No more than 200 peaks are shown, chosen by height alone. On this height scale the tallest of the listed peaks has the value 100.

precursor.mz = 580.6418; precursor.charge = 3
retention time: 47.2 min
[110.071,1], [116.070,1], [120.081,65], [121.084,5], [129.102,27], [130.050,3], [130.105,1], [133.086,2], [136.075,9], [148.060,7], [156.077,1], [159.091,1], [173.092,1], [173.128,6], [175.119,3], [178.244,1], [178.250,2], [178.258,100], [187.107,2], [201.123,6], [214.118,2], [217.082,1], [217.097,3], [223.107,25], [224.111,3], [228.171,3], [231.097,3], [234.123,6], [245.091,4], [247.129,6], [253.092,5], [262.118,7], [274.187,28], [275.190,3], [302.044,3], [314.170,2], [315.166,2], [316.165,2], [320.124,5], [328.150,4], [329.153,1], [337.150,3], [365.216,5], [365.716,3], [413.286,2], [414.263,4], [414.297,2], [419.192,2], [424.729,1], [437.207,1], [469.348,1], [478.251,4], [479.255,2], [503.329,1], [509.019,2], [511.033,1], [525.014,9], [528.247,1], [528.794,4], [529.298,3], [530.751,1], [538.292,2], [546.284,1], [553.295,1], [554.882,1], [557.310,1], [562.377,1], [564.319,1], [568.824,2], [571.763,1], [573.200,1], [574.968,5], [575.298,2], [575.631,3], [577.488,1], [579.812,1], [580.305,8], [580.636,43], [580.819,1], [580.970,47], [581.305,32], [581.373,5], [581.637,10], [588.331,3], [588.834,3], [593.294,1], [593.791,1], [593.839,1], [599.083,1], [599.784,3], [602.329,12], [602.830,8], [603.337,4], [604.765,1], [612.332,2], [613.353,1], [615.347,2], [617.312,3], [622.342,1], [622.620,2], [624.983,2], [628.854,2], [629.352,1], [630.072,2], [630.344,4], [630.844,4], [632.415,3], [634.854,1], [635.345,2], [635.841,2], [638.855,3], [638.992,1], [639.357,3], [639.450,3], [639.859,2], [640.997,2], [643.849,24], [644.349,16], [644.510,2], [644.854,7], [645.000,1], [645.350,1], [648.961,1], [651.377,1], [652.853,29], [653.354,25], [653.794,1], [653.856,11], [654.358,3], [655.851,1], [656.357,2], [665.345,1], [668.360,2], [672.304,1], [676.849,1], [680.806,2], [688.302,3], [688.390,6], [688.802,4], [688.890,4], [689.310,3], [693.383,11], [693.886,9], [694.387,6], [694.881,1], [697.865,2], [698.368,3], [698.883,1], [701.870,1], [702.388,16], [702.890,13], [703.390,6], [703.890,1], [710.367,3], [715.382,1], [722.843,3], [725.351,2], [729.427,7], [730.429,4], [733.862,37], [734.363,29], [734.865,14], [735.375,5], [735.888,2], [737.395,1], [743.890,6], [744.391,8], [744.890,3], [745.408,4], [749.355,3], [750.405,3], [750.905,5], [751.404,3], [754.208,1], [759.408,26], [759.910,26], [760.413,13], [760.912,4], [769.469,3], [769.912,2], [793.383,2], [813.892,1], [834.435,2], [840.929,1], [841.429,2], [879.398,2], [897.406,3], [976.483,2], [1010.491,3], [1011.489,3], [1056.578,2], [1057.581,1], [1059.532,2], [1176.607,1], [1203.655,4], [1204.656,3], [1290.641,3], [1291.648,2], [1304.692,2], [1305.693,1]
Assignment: VKKLYHSEAFTVNFG, 99%
Chemical formula: C82H122N20O22
Calculated monoisotopic mass: 1738.9043 Da
Intensity explained: 38%
Bond coverage: 9 of 14
Order not fixed by the main ion series: V1-K2, K3-L4, S7-A9, F14-G15
Annotated peaks: imm(H) = 110.071 | imm(F) = 120.081 | imm(F) 13C = 121.084 | imm(Y) = 136.075 | y2+ = 223.107 | y2+ 13C = 224.111 | b2+ = 228.171 | internal TVN = 315.166 | y3-NH3+ = 320.124 | y3+ = 337.150 | y4-NH3+ = 419.192 | b4+ = 469.348 | b9++ = 528.794 | b9++ 13C = 529.298 | p-NH3+++ = 574.968 | p-NH3+++ 13C = 575.298 | p-NH3+++ 13C2 = 575.631 | b10++ = 602.329 | b10++ 13C = 602.830 | b10++ 13C2 = 603.337 | b5+ = 632.415 | b11-H2O++ = 643.849 | b11-H2O++ 13C = 644.349 | b11-H2O++ 13C2 = 644.854 | b11-H2O++ 13C3 = 645.350 | b11++ = 652.853 | b11++ 13C = 653.354 | b11++ 13C2 = 653.856 | b11++ 13C3 = 654.358 | b12-H2O++ = 693.383 | b12-H2O++ 13C = 693.886 | b12-H2O++ 13C2 = 694.387 | b12++ = 702.388 | b12++ 13C = 702.890 | b12++ 13C2 = 703.390 | b12++ 13C3 = 703.890 | b13-H2O++ = 750.405 | b13-H2O++ 13C = 750.905 | b13-H2O++ 13C2 = 751.404 | b13++ = 759.408 | b13++ 13C = 759.910 | b13++ 13C2 = 760.413 | b13++ 13C3 = 760.912 | b6+ = 769.469 | b9+ = 1056.578 | b9+ 13C = 1057.581 | b10+ = 1203.655 | b10+ 13C = 1204.656 | b11+ = 1304.692 | b11+ 13C = 1305.693

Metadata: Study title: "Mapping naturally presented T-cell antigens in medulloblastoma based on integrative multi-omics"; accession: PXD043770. The sample is from Homo sapiens. Immunopeptidomics atlas of medulloblastoma: HLA class I and class II peptides were immunoprecipitated from tumors of patients and sequenced by LC-MS/MS to find tumor-associated antigens, compared against a benign immunopeptidome database and integrated with transcriptomic and epigenetic data. Each tumor gives HLA class I and, for some, class II eluates, often with repeated injections. Recorded for this sample: material: brain tumor tissue; clinical group: medulloblastoma; extract: HLA class II immunoprecipitation (Tü39 and L243). Protease: none. Peptides were fragmented with HCD and the spectra were recorded on Orbitrap Fusion Lumos.